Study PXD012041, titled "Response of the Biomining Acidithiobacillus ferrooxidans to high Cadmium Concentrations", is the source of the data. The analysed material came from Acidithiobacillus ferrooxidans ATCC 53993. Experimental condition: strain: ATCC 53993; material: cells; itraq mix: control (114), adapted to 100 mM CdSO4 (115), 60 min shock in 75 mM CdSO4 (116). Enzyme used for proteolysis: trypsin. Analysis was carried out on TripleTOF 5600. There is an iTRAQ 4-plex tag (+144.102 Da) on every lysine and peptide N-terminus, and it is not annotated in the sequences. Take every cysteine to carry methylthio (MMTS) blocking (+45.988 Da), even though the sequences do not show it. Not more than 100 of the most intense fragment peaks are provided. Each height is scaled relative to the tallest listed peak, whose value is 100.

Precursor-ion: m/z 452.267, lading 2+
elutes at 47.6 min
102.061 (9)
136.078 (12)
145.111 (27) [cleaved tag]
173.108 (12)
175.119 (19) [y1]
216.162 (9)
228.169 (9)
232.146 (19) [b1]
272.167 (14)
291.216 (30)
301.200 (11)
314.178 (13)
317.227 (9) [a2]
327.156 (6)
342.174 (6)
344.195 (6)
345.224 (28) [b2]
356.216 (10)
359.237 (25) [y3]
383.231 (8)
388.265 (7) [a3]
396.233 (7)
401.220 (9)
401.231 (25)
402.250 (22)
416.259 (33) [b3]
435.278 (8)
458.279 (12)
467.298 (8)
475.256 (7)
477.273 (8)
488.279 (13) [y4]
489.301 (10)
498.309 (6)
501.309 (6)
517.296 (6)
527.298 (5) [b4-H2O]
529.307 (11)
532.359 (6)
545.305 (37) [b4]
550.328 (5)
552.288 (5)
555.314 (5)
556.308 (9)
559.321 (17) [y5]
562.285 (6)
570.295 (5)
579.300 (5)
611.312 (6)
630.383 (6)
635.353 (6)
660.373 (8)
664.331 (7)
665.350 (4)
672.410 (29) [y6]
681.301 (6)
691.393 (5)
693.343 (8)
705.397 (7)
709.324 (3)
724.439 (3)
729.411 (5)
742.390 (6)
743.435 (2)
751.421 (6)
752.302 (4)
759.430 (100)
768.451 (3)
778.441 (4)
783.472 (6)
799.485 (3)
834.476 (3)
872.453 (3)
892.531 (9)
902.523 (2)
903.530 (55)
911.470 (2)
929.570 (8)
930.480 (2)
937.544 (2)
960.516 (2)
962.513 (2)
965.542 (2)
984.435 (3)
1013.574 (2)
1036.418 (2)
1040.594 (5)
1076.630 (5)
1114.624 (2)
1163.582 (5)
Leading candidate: SLAEIAR
Probability: 95%
Other contenders: none
Formula: C36[13C]3H70N11[15N]O12; Monoisotopic mass: 902.5307 Da; Backbone bonds with an ion: 5 of 6; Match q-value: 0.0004; Taxon: Acidithiobacillus ferrooxidans; Precursor neutral mass: 902.519 Da